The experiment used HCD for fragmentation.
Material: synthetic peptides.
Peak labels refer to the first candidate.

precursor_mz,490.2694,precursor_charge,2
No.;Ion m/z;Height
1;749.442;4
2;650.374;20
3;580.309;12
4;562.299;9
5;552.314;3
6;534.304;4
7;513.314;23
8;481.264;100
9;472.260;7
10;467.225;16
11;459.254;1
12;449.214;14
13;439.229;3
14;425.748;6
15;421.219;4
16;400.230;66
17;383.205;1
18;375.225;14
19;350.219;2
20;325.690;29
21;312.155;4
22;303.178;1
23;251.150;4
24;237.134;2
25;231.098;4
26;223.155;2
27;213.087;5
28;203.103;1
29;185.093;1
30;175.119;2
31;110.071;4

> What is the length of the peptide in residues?
Its length is 9 residues.

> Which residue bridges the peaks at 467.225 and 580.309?
Subtraction gives 113.084, which matches the residue mass of leucine or isoleucine (L/I) (113.084).

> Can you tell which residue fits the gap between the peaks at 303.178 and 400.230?
Peak-to-peak difference 97.052; matches proline (P), residue mass 97.053.

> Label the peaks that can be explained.
immonium H: 110.07
y1: 175.12
a2: 203.10
b2-18: 213.09
internal HI-28: 223.16
b2: 231.10
internal VH: 237.13
internal HI: 251.15
y3: 303.18
b3-18: 312.16
y6^2+: 325.69
internal VHI: 350.22
y7^2+: 375.23
y4-17: 383.21
y4: 400.23
y8^2+: 425.75
a4: 439.23
b4-18: 449.21
b4: 467.23
precursor-18^2+: 481.26
y5: 513.31
a5: 552.31
b5-18: 562.30
b5: 580.31
y6: 650.37
y7: 749.44

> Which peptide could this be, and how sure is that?
ETVHIPGAR
Confidence in the match: 99%

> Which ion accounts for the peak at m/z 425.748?
The peak at m/z 425.748 is y8^2+: the last 8 residues (TVHIPGAR), charge 2+.

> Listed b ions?
b2, b4 and b5.

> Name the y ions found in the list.
y1, y3, y4, y5, y6, y7 and y8.

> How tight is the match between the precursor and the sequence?
Using the theoretical m/z of 490.2696, one obtains an error of -0.4 ppm.